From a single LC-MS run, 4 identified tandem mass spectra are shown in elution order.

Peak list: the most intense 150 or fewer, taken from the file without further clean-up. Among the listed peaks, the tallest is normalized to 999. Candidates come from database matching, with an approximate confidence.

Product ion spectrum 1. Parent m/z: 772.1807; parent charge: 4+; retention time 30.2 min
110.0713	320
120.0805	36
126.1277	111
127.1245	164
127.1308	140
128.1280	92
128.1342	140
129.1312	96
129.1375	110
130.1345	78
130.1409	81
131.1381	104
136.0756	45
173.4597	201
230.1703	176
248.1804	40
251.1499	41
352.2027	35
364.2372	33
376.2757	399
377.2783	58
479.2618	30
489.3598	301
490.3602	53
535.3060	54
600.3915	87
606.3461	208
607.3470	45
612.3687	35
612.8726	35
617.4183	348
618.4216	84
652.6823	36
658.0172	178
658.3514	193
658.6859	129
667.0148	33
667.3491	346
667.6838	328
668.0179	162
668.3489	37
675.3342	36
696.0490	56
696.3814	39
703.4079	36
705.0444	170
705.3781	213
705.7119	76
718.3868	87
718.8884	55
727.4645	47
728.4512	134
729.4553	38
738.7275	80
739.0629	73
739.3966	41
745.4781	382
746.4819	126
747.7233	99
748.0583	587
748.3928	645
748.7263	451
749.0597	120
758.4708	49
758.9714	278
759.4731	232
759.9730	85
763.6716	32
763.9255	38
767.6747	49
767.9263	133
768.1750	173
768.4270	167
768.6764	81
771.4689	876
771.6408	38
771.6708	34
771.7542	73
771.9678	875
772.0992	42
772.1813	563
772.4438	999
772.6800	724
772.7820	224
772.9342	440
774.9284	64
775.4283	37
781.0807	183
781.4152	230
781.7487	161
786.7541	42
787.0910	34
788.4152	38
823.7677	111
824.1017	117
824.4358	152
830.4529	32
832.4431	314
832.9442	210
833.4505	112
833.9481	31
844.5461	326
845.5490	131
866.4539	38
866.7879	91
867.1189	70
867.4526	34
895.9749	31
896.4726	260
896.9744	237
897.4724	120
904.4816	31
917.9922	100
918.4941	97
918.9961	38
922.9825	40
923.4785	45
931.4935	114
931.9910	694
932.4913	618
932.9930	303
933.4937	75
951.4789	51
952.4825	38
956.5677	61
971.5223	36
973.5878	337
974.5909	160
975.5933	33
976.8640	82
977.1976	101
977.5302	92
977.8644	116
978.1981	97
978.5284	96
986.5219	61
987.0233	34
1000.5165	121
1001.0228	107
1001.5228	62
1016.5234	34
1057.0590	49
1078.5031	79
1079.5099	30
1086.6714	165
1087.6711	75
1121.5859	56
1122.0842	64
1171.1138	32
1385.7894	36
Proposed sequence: (tmt)-ASFAPMEDK(tmt)LN(deam)QAHLEVQQLK(tmt)
Confidence in the match: almost certain
Close rivals: nothing close
Formula: C129[13C]12H228N31[15N]3O40S
Monoisotopic mass: 3084.6886 Da
Mass error: +1.6 ppm
Intensity explained: 65%
Backbone bonds with an ion: 15 of 20
Residues the ladder does not order: A1-F3, P5-D8
Peak identities:
  110.0713 imm H
  120.0805 imm F
  126.1277 reporter ion
  127.1245 reporter ion
  127.1308 reporter ion
  128.1280 reporter ion
  128.1342 reporter ion
  129.1312 reporter ion
  129.1375 reporter ion
  130.1345 reporter ion
  130.1409 reporter ion
  131.1381 reporter ion
  230.1703 tag ion
  251.1499 HL internal
  376.2757 y1
  377.2783 y1 13C
  479.2618 HLEV internal
  489.3598 y2
  490.3602 y2 13C
  535.3060 b3
  600.3915 y3-NH3
  606.3461 b4
  607.3470 b4 13C
  612.3687 y8^2+
  612.8726 y8^2+ 13C
  617.4183 y3
  618.4216 y3 13C
  667.3491 b14^3+
  667.6838 b14^3+ 13C
  668.0179 b14^3+ 13C2
  668.3489 b14^3+ 13C3
  705.0444 b15^3+
  705.3781 b15^3+ 13C
  705.7119 b15^3+ 13C2
  718.3868 b9^2+
  718.8884 b9^2+ 13C
  727.4645 y4-H2O
  728.4512 y4-NH3
  729.4553 y4-NH3 13C
  745.4781 y4
  746.4819 y4 13C
  748.0583 b16^3+
  748.3928 b16^3+ 13C
  748.7263 b16^3+ 13C2
  749.0597 b16^3+ 13C3
  767.6747 precursor-H2O^4+
  767.9263 precursor-NH3^4+
  768.1750 precursor-NH3^4+ 13C
  768.4270 precursor-NH3^4+ 13C2
  768.6764 precursor-NH3^4+ 13C3
  772.1813 precursor^4+
  774.9284 b10^2+
  775.4283 b10^2+ 13C
  781.0807 b17^3+
  781.4152 b17^3+ 13C
  781.7487 b17^3+ 13C2
  823.7677 b18^3+
  824.1017 b18^3+ 13C
  824.4358 b18^3+ 13C2
  832.4431 b11^2+
  832.9442 b11^2+ 13C
  833.4505 b11^2+ 13C2
  833.9481 b11^2+ 13C3
  844.5461 y5
  845.5490 y5 13C
  866.4539 b19^3+
  866.7879 b19^3+ 13C
  867.1189 b19^3+ 13C2
  867.4526 b19^3+ 13C3
  896.4726 b12^2+
  896.9744 b12^2+ 13C
  897.4724 b12^2+ 13C2
  922.9825 b13-H2O^2+
  923.4785 b13-H2O^2+ 13C
  931.9910 b13^2+
  932.4913 b13^2+ 13C
  932.9930 b13^2+ 13C2
  933.4937 b13^2+ 13C3
  956.5677 y6-NH3
  973.5878 y6
  974.5909 y6 13C
  975.5933 y6 13C2
  1000.5165 b14^2+
  1001.0228 b14^2+ 13C
  1001.5228 b14^2+ 13C2
  1057.0590 b15^2+
  1078.5031 b8
  1079.5099 b8 13C
  1086.6714 y7
  1087.6711 y7 13C
  1121.5859 b16^2+
  1122.0842 b16^2+ 13C
  1171.1138 b17^2+

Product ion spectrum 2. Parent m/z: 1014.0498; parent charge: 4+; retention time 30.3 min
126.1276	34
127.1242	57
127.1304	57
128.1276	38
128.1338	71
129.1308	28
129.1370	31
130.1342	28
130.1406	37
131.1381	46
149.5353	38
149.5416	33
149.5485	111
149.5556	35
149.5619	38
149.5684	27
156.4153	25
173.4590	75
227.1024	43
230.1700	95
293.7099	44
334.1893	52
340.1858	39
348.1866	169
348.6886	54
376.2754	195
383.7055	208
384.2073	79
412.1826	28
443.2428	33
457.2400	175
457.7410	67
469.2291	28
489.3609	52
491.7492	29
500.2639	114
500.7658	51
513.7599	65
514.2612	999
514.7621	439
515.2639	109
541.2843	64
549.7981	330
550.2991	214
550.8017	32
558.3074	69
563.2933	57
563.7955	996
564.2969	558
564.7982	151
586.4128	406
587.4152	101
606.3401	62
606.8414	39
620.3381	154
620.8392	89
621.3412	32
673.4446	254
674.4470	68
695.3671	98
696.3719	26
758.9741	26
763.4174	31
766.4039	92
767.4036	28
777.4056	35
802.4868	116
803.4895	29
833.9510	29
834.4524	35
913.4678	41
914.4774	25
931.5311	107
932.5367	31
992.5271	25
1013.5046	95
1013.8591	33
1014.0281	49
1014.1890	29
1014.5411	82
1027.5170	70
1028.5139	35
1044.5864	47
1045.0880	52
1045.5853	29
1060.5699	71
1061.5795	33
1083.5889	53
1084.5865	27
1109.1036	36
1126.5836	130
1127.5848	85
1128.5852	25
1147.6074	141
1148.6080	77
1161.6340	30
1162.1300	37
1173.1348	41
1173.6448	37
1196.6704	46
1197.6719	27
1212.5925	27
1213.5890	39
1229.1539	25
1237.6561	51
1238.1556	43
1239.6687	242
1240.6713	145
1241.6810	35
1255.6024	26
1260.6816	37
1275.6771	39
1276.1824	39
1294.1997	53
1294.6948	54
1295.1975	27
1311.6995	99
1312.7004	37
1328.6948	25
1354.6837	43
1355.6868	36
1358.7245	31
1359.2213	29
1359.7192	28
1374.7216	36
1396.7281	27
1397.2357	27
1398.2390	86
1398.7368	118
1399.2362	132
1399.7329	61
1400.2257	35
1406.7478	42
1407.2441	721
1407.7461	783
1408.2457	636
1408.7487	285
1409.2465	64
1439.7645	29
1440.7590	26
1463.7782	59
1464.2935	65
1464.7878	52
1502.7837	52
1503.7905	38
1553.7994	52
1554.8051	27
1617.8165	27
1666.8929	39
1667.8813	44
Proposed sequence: (tmt)-AQEHAFNVIPELEQEK(tmt)LDQNLSEEESPIK(tmt) isolated at M+1
Confidence in the match: highly likely
Close rivals: nothing close
Formula: C170[13C]12H290N41[15N]3O59
Monoisotopic mass: 4051.1358 Da
Intensity explained: 80%
Backbone bonds with an ion: 26 of 28
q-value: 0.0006
Residues the ladder does not order: A1-E3
Peak identities:
  126.1276 reporter ion
  127.1242 reporter ion
  127.1304 reporter ion
  128.1276 reporter ion
  128.1338 reporter ion
  129.1308 reporter ion
  129.1370 reporter ion
  130.1342 reporter ion
  130.1406 reporter ion
  131.1381 reporter ion
  227.1024 PE internal
  230.1700 tag ion
  293.7099 y3^2+
  340.1858 IPE internal
  348.1866 b4^2+
  348.6886 b4^2+ 13C
  376.2754 y1
  383.7055 b5^2+
  384.2073 b5^2+ 13C
  457.2400 b6^2+
  457.7410 b6^2+ 13C
  469.2291 PELE internal
  489.3609 y2
  514.2612 b7^2+
  514.7621 b7^2+ 13C
  515.2639 b7^2+ 13C2
  541.2843 b3-NH3
  558.3074 b3
  563.7955 b8^2+
  564.2969 b8^2+ 13C
  564.7982 b8^2+ 13C2
  586.4128 y3
  587.4152 y3 13C
  620.3381 b9^2+
  620.8392 b9^2+ 13C
  621.3412 b9^2+ 13C2
  673.4446 y4
  674.4470 y4 13C
  695.3671 b4
  696.3719 b4 13C
  766.4039 b5
  767.4036 b5 13C
  802.4868 y5
  803.4895 y5 13C
  913.4678 b6
  914.4774 b6 13C
  931.5311 y6
  932.5367 y6 13C
  1027.5170 b7
  1028.5139 b7 13C
  1044.5864 y14^2+
  1045.0880 y14^2+ 13C
  1045.5853 y14^2+ 13C2
  1060.5699 y7
  1061.5795 y7 13C
  1109.1036 y15^2+
  1126.5836 b8
  1127.5848 b8 13C
  1128.5852 b8 13C2
  1147.6074 y8
  1148.6080 y8 13C
  1161.6340 b16^2+
  1162.1300 b16^2+ 13C
  1173.1348 y16^2+
  1173.6448 y16^2+ 13C
  1237.6561 y17^2+
  1238.1556 y17^2+ 13C
  1239.6687 b9
  1240.6713 b9 13C
  1241.6810 b9 13C2
  1260.6816 y9
  1275.6771 b18^2+
  1276.1824 b18^2+ 13C
  1294.1997 y18^2+
  1294.6948 y18^2+ 13C
  1295.1975 y18^2+ 13C2
  1358.7245 y19^2+
  1359.2213 y19^2+ 13C
  1359.7192 y19^2+ 13C2
  1374.7216 y10
  1396.7281 b20^2+
  1397.2357 b20^2+ 13C
  1398.2390 y20-H2O^2+
  1398.7368 y20-H2O^2+ 13C
  1399.2362 y20-H2O^2+ 13C2
  1399.7329 y20-H2O^2+ 13C3
  1407.2441 y20^2+
  1407.7461 y20^2+ 13C
  1408.2457 y20^2+ 13C2
  1408.7487 y20^2+ 13C3
  1463.7782 y21^2+
  1502.7837 y11
  1503.7905 y11 13C
  1617.8165 y12

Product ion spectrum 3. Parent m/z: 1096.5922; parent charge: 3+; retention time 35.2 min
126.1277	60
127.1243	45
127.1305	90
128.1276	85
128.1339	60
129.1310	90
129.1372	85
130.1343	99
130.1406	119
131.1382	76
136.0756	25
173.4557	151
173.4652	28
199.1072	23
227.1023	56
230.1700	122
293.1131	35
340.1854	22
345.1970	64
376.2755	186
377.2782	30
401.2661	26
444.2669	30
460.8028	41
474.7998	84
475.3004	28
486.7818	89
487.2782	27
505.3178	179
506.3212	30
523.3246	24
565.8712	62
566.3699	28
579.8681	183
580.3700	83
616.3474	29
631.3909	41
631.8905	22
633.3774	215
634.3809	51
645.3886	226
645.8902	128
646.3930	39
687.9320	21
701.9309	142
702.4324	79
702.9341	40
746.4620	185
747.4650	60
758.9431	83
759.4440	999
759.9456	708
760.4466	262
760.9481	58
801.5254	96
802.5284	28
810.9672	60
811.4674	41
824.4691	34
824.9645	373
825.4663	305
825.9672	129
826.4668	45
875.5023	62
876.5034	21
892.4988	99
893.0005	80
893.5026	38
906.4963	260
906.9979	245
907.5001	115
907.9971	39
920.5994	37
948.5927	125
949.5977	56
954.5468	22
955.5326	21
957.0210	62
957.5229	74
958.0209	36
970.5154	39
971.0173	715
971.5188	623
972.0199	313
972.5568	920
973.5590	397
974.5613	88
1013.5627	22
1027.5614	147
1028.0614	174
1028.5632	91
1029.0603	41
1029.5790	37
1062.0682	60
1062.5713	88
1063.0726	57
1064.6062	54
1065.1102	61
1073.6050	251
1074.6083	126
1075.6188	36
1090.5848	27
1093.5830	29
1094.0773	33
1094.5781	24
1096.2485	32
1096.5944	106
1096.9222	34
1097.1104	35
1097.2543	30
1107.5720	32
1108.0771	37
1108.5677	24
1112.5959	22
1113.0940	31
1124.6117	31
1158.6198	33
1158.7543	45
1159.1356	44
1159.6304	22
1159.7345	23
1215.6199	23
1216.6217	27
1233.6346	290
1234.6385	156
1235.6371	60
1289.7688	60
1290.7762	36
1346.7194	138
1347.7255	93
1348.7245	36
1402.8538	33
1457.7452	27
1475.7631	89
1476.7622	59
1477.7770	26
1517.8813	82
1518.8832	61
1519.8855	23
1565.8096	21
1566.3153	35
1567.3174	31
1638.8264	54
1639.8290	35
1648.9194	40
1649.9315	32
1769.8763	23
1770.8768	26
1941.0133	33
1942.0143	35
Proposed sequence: (tmt)-DVK(tmt)FPLMLDMYELC(cam)TPELQEK(tmt) isolated at M+1
Confidence in the match: almost certain
Close rivals: nothing close
Formula: C140[13C]12H243N28[15N]3O42S3
Monoisotopic mass: 3285.7308 Da
Intensity explained: 86%
Backbone bonds with an ion: 20 of 20
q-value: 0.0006
Residues the ladder does not order: none
Peak identities:
  126.1277 reporter ion
  127.1243 reporter ion
  127.1305 reporter ion
  128.1276 reporter ion
  128.1339 reporter ion
  129.1310 reporter ion
  129.1372 reporter ion
  130.1343 reporter ion
  130.1406 reporter ion
  131.1382 reporter ion
  136.0756 imm Y
  199.1072 TP internal
  227.1023 PE internal
  230.1700 tag ion
  293.1131 YE internal
  340.1854 PEL internal
  345.1970 b1
  376.2755 y1
  377.2782 y1 13C
  401.2661 b3^2+
  444.2669 b2
  474.7998 b4^2+
  475.3004 b4^2+ 13C
  486.7818 y6^2+
  505.3178 y2
  506.3212 y2 13C
  523.3246 b5^2+
  579.8681 b6^2+
  580.3700 b6^2+ 13C
  616.3474 y3-NH3
  633.3774 y3
  634.3809 y3 13C
  645.3886 b7^2+
  645.8902 b7^2+ 13C
  646.3930 b7^2+ 13C2
  701.9309 b8^2+
  702.4324 b8^2+ 13C
  702.9341 b8^2+ 13C2
  746.4620 y4
  747.4650 y4 13C
  759.4440 b9^2+
  759.9456 b9^2+ 13C
  760.4466 b9^2+ 13C2
  760.9481 b9^2+ 13C3
  801.5254 b3
  802.5284 b3 13C
  824.9645 b10^2+
  825.4663 b10^2+ 13C
  825.9672 b10^2+ 13C2
  826.4668 b10^2+ 13C3
  875.5023 y5
  876.5034 y5 13C
  906.4963 b11^2+
  906.9979 b11^2+ 13C
  907.5001 b11^2+ 13C2
  907.9971 b11^2+ 13C3
  920.5994 a4
  948.5927 b4
  949.5977 b4 13C
  954.5468 y6-H2O
  955.5326 y6-NH3
  971.0173 b12^2+
  971.5188 b12^2+ 13C
  972.0199 b12^2+ 13C2
  972.5568 y6
  973.5590 y6 13C
  974.5613 y6 13C2
  1027.5614 b13^2+
  1028.0614 b13^2+ 13C
  1028.5632 b13^2+ 13C2
  1029.0603 b13^2+ 13C3
  1073.6050 y7
  1074.6083 y7 13C
  1075.6188 y7 13C2
  1090.5848 precursor-NH3^3+
  1096.2485 precursor^3+
  1107.5720 b14^2+
  1108.0771 b14^2+ 13C
  1215.6199 y8-H2O
  1216.6217 y8-H2O 13C
  1233.6346 y8
  1234.6385 y8 13C
  1235.6371 y8 13C2
  1289.7688 b7
  1290.7762 b7 13C
  1346.7194 y9
  1347.7255 y9 13C
  1348.7245 y9 13C2
  1402.8538 b8
  1457.7452 y10-H2O
  1475.7631 y10
  1476.7622 y10 13C
  1477.7770 y10 13C2
  1517.8813 b9
  1518.8832 b9 13C
  1519.8855 b9 13C2
  1638.8264 y11
  1639.8290 y11 13C
  1648.9194 b10
  1649.9315 b10 13C
  1769.8763 y12
  1770.8768 y12 13C
  1941.0133 b12
  1942.0143 b12 13C

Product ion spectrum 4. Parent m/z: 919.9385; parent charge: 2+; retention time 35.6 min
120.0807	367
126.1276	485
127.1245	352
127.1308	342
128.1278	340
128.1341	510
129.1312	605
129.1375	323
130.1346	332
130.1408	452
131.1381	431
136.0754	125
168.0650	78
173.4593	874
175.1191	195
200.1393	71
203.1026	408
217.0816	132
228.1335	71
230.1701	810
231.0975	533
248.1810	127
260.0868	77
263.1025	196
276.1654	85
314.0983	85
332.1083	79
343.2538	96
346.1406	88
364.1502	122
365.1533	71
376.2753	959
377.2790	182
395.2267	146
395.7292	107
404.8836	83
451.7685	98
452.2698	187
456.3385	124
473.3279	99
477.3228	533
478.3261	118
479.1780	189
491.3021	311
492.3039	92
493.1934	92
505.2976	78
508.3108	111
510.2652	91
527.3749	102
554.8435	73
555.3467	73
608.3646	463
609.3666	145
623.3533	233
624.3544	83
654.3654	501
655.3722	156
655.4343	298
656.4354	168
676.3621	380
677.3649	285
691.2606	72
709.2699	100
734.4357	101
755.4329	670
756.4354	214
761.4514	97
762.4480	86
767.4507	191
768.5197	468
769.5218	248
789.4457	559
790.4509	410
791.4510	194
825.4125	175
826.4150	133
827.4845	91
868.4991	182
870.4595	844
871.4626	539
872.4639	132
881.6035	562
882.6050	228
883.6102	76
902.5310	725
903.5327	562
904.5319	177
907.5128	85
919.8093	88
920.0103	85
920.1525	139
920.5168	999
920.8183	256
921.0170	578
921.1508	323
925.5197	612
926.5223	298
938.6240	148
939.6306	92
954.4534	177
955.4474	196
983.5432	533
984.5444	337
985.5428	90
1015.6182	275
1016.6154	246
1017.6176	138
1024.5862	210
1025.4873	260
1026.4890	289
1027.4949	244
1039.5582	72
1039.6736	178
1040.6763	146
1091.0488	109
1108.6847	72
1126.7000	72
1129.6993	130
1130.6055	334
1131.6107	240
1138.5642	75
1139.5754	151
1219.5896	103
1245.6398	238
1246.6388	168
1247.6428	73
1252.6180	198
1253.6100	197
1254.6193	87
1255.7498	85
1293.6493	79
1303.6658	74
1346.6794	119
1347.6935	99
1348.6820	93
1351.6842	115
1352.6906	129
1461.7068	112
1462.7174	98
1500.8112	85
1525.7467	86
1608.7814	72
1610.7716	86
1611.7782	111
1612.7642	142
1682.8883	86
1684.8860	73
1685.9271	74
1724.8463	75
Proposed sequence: TEFDTDFLDFMTK(tmt)
Confidence in the match: almost certain
Close rivals: nothing close
Formula: C81[13C]4H124N15[15N]O27S
Monoisotopic mass: 1837.8647 Da
Mass error: -1.2 ppm
Intensity explained: 42%
Backbone bonds with an ion: 11 of 12
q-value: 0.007
Residues the ladder does not order: T1-E2
Peak identities:
  120.0807 imm F
  126.1276 reporter ion
  127.1245 reporter ion
  127.1308 reporter ion
  128.1278 reporter ion
  128.1341 reporter ion
  129.1312 reporter ion
  129.1375 reporter ion
  130.1346 reporter ion
  130.1408 reporter ion
  131.1381 reporter ion
  203.1026 a2
  230.1701 tag ion
  231.0975 b2
  314.0983 DTD-H2O internal
  332.1083 DTD internal
  346.1406 FDT-H2O internal
  364.1502 FDT internal
  376.2753 y1
  377.2790 y1 13C
  477.3228 y2
  478.3261 y2 13C
  479.1780 FDTD internal
  493.1934 b4
  608.3646 y3
  609.3666 y3 13C
  691.2606 b6-H2O
  709.2699 b6
  755.4329 y4
  756.4354 y4 13C
  870.4595 y5
  871.4626 y5 13C
  872.4639 y5 13C2
  983.5432 y6
  984.5444 y6 13C
  985.5428 y6 13C2
  1130.6055 y7
  1131.6107 y7 13C
  1245.6398 y8
  1246.6388 y8 13C
  1247.6428 y8 13C2
  1346.6794 y9
  1347.6935 y9 13C
  1461.7068 y10
  1462.7174 y10 13C
  1608.7814 y11

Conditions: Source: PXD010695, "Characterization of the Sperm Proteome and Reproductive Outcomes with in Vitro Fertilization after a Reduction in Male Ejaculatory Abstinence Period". Species of origin: Homo sapiens. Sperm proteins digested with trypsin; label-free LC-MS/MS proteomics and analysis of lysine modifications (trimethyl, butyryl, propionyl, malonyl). Conditions of this sample: material: sperm from semen; clinical group: normal. The protease here was trypsin. MS2 spectra: HCD, acquired on Orbitrap Fusion.